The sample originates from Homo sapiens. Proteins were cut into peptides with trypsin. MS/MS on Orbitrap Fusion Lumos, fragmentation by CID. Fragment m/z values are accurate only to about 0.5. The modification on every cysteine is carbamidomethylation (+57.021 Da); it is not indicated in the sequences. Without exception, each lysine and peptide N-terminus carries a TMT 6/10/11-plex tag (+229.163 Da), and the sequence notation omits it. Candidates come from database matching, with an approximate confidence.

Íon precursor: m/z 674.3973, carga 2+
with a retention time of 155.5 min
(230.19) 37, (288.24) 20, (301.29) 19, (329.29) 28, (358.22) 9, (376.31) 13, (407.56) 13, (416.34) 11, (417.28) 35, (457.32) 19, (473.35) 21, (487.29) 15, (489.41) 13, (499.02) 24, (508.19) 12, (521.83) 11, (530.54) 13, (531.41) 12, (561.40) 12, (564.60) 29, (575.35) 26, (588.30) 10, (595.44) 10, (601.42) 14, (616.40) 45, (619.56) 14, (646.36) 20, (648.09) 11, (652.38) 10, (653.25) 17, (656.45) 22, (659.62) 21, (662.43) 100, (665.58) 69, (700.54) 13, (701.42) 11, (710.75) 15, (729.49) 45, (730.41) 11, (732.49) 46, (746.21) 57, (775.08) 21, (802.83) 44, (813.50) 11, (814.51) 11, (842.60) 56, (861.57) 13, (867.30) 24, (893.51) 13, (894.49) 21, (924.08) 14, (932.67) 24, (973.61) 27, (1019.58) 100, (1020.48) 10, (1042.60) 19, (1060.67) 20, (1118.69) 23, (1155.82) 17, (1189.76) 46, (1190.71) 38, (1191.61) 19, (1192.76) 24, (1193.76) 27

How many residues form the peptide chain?
10 residues.

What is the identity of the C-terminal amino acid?
R, arginine.

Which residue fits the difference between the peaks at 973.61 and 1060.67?
The difference is 87.06, which corresponds to serine (S), residue mass 87.03.

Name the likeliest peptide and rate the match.
VSAELLMSIR
Confidence: high

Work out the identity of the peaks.
1019.58  y9
665.58  precursor-H2O²⁺
842.60  b6
732.49  y6
616.40  b4
729.49  b5
329.29  b1
973.61  b7
932.67  y8
288.24  y2
1060.67  b8
301.29  a1
1042.60  b8-H2O
487.29  b3
601.42  y5-H2O
619.56  y5
861.57  y7
730.41  b5 M+1
416.34  b2
1020.48  y9 M+1

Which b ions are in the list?
b1, b2, b3, b4, b5, b6, b7 and b8.

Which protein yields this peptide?
PAX-interacting protein 1 (PAXIP1, Q6ZW49), residues 820 to 829.

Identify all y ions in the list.
y2, y5, y6, y7, y8 and y9.

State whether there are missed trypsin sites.
Zero.